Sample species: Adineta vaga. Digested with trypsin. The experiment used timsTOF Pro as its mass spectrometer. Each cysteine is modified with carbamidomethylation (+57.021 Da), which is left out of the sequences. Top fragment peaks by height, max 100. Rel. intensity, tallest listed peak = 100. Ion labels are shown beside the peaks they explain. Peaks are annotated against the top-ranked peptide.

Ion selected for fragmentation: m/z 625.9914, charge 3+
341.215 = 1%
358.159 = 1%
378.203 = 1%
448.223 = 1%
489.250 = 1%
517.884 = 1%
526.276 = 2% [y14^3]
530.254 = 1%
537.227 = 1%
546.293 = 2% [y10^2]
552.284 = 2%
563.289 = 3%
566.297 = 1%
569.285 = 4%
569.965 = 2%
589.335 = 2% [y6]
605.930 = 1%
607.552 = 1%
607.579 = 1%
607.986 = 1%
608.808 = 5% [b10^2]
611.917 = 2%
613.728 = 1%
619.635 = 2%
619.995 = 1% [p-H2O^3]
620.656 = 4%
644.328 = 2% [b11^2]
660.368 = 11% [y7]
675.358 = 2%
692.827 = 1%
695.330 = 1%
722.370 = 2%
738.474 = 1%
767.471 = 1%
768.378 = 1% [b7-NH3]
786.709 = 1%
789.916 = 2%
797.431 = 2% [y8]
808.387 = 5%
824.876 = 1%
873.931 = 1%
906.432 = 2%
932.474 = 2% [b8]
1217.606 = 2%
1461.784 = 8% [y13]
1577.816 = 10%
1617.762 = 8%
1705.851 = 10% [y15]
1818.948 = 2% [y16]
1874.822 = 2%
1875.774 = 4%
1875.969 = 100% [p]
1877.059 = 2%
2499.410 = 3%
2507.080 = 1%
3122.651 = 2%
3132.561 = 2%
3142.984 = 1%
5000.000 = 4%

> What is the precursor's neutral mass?
In daltons, 1874.952, from (m/z − 1.00728) × 3.

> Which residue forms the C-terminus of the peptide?
The residue is lysine (K).

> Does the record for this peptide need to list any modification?
Negative.

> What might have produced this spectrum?
* GLEDLKEFFHASGQGLK - 0.99